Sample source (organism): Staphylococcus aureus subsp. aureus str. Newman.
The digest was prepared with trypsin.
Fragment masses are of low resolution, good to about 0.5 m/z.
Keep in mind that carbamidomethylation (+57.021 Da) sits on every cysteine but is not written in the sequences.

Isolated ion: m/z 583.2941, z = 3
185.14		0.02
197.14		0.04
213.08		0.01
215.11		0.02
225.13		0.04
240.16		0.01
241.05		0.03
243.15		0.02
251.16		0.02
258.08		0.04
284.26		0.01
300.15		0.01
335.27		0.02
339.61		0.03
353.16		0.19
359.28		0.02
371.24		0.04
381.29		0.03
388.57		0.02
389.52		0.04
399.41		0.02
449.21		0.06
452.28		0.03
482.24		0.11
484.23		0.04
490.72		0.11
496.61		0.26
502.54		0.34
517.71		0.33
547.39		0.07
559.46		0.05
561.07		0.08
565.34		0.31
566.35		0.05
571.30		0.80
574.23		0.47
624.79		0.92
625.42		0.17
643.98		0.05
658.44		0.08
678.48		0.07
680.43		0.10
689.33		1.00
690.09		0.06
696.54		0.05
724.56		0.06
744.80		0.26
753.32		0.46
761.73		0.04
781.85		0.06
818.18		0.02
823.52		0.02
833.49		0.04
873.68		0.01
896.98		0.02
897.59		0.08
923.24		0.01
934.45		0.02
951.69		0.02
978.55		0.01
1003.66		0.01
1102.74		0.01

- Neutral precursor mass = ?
  Subtract 1.00728 from the m/z and multiply the result by 3: 1746.860 Da.

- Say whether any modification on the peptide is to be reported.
  Reportable modification: yes; a heavy SILAC label on R15.

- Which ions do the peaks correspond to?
  185.14  y1 +R(+10.01)
897.59  y8
449.21  y8(2+)
517.71  y9(2+) +H
574.23  y10(2+) +L
624.79  y11(2+) +T
689.33  y12(2+) +E
753.32  y13(2+) +Q
502.54  y13(3+)
243.15  b2 +EI
371.24  b3 +Q
565.34  y10-H2O(2+)
680.43  y12-H2O(2+)
496.61  y13-H2O(3+)
225.13  b2-H2O
353.16  b3-H2O
482.24  b4-H2O
833.49  b7-H2O
215.11  a2
744.80  y13-H2O(2+) or y13-NH3(2+)

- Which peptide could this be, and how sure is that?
  - EIQETLHPMGGLQER(+10.01) (very high, 99%)

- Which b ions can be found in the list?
  b2 and b3.

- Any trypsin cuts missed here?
  No missed sites.

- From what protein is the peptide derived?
  Putative cysteine ligase BshC (bshC, A6QG77), residues 488 to 502.